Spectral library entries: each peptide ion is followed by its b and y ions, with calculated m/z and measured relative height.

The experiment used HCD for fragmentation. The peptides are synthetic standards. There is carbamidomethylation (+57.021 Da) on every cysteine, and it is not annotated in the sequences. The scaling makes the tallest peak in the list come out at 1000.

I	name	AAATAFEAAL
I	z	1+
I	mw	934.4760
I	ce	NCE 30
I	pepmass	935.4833
132.10  82 y1
143.08  233 b2
203.14  123 y2
214.12  356 b3
274.18  123 y3
315.17  849 b4
386.20  1000 b5
403.22  55 y4
533.27  507 b6
550.29  110 y5
662.31  822 b7
733.35  534 b8
804.39  96 b9
//

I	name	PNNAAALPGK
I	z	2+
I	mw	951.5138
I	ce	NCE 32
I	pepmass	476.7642
147.11  140 y1
204.13  200 y2
212.10  240 b2
301.19  1000 y3
326.15  130 b3
397.18  90 b4
414.27  100 y4
468.22  60 b5
485.31  70 y5
539.26  90 b6
556.35  100 y6
627.38  60 y7
652.34  30 b7
741.43  80 y8
855.47  90 y9
//

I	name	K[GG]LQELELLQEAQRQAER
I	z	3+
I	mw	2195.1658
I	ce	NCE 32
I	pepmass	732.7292
175.12  130 y1
356.23  120 b2
429.73  20 y7++
484.29  70 b3
503.26  20 y4
558.28  50 y9++
613.33  40 b4
614.82  50 y10++
671.37  100 y11++
735.89  140 y12++
792.43  280 y13++
856.95  400 y14++
920.98  1000 y15++
977.52  380 y16++
//

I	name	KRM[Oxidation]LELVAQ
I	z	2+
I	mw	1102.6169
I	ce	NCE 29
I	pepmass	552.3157
147.08  840 y1
218.11  1000 y2
285.20  10 b2
317.18  80 y3
337.69  40 b5++
394.23  230 b6++
430.27  210 y4
443.76  650 b7++
479.28  600 b8++
545.32  40 b4
674.37  130 b5
787.45  220 b6
886.52  670 b7
957.55  460 b8
975.53  30 y8
//

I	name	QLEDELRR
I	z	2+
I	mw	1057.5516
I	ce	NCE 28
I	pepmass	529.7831
175.12  1000 y1
242.15  220 b2
287.18  840 y4++
331.22  50 y2
344.69  490 y5++
371.19  130 b3
409.21  150 y6++
442.73  50 b7++
444.30  210 y3
465.75  200 y7++
486.22  200 b4
573.35  480 y4
615.26  30 b5
688.37  200 y5
817.42  230 y6
884.45  440 b7
930.50  50 y7
//

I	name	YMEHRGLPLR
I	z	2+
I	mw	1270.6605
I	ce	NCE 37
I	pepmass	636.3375
175.12  1000 y1
295.11  90 b2
385.26  150 y3
387.67  40 b6++
424.76  610 y7++
444.21  60 b7++
489.29  60 y8++
492.74  40 b8++
554.81  40 y9++
555.36  390 y5
717.31  90 b5
887.42  160 b7
1097.56  110 b9
//

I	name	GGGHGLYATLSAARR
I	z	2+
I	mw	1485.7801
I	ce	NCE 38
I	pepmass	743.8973
172.07  10 b3
175.12  1000 y1
309.13  400 b4
366.15  740 b5
473.29  20 y4
479.24  510 b6
504.78  40 y9++
560.33  60 y5
561.32  30 y10++
589.84  80 y11++
642.30  170 b7
656.84  40 b14++
658.37  100 y12++
673.41  50 y6
686.88  40 y13++
713.34  90 b8
715.39  40 y14++
774.46  80 y7
814.38  40 b9
845.50  130 y8
927.47  20 b10
1008.56  160 y9
1014.50  20 b11
1085.54  20 b12
1121.64  60 y10
1156.57  20 b13
1178.66  120 y11
1312.68  70 b14
//

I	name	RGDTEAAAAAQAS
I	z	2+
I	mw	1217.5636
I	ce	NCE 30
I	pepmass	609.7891
106.05  70 y1
177.09  140 y2
305.15  80 y3
315.65  20 b6++
329.16  20 b3
351.16  190 b7++
376.18  30 y4
386.68  800 b8++
422.20  1000 b9++
430.20  20 b4
447.22  20 y5
457.72  400 b10++
521.75  30 b11++
557.27  260 b12++
559.25  40 b5
630.28  80 b6
701.32  290 b7
772.36  580 b8
843.40  700 b9
914.43  480 b10
1042.49  230 b11
//

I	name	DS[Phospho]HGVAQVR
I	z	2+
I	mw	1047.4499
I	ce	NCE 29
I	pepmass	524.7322
175.12  120 y1
274.19  40 y2
383.72  370 y7++
402.25  50 y3
473.28  340 y4
572.35  140 y5
576.18  20 b5
629.37  1000 y6
//

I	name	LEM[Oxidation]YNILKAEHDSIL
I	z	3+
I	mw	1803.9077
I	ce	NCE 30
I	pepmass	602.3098
132.10  980 y1
243.13  1000 b2
245.19  270 y2
390.17  210 b3
584.30  340 y5
667.28  270 b5
679.84  90 b11++
708.38  310 y12++
737.36  350 b12++
780.36  170 b6
780.87  590 b13++
781.90  800 y13++
784.38  200 y7
837.41  200 b14++
846.42  490 y14++
912.48  360 y8
1025.56  200 y9
1138.65  90 y10
//

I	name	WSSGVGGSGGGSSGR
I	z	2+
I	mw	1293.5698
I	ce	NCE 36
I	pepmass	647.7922
175.12  50 y1
232.14  20 y2
274.12  70 b2
319.17  10 y3
406.20  40 y4
418.17  20 b4
463.23  30 y5
517.24  30 b5
520.25  70 y6
577.27  160 y7
664.30  140 y8
721.32  200 y9
778.34  1000 y10
877.41  140 y11
934.43  200 y12
1021.47  350 y13
1108.50  230 y14
//

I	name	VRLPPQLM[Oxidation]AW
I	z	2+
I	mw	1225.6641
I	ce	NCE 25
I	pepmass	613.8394
205.10  500 y1
256.18  230 b2
276.13  640 y2
346.22  90 b6++
369.26  360 b3
402.76  430 b7++
423.17  240 y3
466.31  110 b4
476.28  1000 b8++
511.79  730 b9++
536.25  110 y4
691.42  430 b6
761.37  140 y6
804.51  530 b7
858.42  340 y7
951.54  820 b8
971.50  260 y8
1022.58  560 b9
//